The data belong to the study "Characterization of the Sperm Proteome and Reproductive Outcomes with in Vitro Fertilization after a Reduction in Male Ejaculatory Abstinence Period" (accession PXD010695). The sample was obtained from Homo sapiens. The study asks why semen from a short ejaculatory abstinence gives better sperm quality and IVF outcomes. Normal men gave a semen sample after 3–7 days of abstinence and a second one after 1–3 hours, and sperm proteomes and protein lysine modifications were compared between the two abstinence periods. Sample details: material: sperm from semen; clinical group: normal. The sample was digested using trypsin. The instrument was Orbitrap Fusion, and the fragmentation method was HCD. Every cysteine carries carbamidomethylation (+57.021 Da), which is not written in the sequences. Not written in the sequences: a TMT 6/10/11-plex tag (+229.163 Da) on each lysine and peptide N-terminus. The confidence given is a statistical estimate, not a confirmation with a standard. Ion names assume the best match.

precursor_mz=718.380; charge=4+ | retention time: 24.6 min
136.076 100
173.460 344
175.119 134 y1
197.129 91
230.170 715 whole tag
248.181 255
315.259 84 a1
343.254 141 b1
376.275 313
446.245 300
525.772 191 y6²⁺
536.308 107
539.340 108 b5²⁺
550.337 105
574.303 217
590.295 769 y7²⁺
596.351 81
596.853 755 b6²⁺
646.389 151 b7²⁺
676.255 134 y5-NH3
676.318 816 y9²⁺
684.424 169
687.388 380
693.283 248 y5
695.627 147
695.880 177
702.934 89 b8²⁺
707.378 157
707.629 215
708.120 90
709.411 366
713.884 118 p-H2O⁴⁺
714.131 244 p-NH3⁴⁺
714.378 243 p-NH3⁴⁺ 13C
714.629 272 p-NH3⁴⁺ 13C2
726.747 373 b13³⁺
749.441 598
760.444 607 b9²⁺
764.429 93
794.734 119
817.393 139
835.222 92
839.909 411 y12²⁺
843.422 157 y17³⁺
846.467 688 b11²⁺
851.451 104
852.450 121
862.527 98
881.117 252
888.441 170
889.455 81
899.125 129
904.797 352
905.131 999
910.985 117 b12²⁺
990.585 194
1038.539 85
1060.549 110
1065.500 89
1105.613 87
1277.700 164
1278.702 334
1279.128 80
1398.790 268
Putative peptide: LFTKEDVLDGDEKPTCCR (99%)
Modifications: only the fixed ones | Explained intensity: 47% | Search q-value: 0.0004 | Precursor neutral mass: 2869.491 Da | Order not fixed by the main ion series: F2-E5, G10-D11, P14-C17